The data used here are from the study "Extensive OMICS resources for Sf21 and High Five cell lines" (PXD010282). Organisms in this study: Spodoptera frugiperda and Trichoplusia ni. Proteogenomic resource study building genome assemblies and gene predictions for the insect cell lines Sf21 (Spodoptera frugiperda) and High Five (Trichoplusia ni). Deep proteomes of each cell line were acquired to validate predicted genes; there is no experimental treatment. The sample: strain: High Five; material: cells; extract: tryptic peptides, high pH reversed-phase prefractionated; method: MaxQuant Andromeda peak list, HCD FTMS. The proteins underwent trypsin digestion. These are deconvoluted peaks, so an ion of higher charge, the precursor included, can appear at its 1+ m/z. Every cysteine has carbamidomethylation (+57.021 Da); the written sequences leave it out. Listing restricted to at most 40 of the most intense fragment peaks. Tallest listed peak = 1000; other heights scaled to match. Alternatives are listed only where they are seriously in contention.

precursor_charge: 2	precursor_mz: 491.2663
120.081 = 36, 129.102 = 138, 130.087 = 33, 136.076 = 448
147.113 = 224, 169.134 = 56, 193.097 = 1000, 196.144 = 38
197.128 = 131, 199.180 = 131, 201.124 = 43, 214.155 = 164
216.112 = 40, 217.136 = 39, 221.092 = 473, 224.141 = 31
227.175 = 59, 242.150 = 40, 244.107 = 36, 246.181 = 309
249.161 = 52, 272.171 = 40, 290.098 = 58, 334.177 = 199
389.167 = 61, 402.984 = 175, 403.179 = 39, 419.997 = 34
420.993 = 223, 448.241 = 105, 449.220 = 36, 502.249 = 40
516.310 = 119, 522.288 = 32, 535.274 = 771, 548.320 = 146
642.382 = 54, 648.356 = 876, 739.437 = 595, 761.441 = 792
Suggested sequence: GYLLSSDVK
Estimated confidence: very high, 99%
Mods: none | Monoisotopic mass: 980.5179 Da | Mass error: +0.2 ppm | Matched intensity: 73% | Bond coverage: 6 of 8 | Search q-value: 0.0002 | Protein: Leucine-rich PPR motif-containing protein, mitochondrial-like (LOC113501818, A0A7E5WDZ9) | Taxon: Trichoplusia ni
Interpreted peaks: 147.113 y1; 246.181 y2; 448.241 y4; 535.274 y5; 648.356 y6; 761.441 y7; 221.092 b2; 334.177 b3; 129.102 y1-H2O; 130.087 y1-NH3; 216.112 y4-NH3 2+; 193.097 a2; 199.180 int(LL-CO); 201.124 int(LS); 227.175 int(LL); 290.098 int(SSD); 389.167 int(SSDV); 136.076 imm Y